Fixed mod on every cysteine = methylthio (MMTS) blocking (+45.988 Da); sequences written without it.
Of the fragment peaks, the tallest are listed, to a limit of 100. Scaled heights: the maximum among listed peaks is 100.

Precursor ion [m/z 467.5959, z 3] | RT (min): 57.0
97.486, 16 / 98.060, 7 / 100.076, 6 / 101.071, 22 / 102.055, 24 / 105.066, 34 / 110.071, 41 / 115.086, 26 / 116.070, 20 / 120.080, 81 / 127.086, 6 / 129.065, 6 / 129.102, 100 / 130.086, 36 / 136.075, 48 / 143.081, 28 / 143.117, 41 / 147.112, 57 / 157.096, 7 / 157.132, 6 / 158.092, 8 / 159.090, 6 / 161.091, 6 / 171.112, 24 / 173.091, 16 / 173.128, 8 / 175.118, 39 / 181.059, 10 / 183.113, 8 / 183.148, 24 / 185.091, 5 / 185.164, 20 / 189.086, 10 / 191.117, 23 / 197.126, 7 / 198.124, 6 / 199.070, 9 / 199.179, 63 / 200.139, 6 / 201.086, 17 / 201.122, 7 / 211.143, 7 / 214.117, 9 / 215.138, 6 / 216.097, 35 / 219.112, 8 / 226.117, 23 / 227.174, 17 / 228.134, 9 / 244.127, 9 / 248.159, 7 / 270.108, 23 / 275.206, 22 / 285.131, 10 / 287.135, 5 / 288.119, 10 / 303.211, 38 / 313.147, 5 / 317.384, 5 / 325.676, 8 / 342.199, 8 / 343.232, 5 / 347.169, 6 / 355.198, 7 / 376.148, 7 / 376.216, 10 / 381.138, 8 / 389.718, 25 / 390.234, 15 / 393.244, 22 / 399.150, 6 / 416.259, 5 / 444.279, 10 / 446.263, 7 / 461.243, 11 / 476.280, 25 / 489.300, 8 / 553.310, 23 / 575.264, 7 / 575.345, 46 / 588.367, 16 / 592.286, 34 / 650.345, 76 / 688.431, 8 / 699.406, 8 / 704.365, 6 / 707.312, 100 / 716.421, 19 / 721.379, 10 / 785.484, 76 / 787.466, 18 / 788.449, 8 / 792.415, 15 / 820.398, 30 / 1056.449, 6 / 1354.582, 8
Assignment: SQAESLPIVSNKK (99%)
Modifications: none; Chemical formula: C60H105N17O21; Calculated mass: 1399.7671 Da; Precursor error: -0.9 ppm; Share of listed intensity explained: 27%; Bond coverage: 8 of 12; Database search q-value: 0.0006; Species: Saccharomyces cerevisiae; Stretches of unproven order: S1-Q2, E4-L6, S10-N11
Labelled peaks: {"y(1)-H2O": 129.102, "y(7)": 785.484, "y(1)": 147.112, "y(5)": 575.345, "y(1)-NH3": 130.086, "b(2)": 216.097, "y(4)": 476.280, "E immonium": 102.055, "b(3)-NH3": 270.108, "Q immonium": 101.071, "y(7)^2": 393.244, "y(2)": 275.206, "b(2)-NH3": 199.070, "y(6)": 688.431, "b(4)-NH3": 399.150, "b(3)": 287.135}

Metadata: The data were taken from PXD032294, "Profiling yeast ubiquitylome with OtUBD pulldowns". Sampled organism(s): Saccharomyces cerevisiae. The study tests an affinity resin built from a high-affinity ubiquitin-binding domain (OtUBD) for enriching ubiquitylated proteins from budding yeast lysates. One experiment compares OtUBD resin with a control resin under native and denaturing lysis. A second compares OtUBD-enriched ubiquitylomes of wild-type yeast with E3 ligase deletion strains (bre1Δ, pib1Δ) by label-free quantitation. Experimental condition: material: whole cell lysate, affinity pulldown eluate; medium: YPD; time: mid-exponential phase. Digest: trypsin. Instrument | Q Exactive.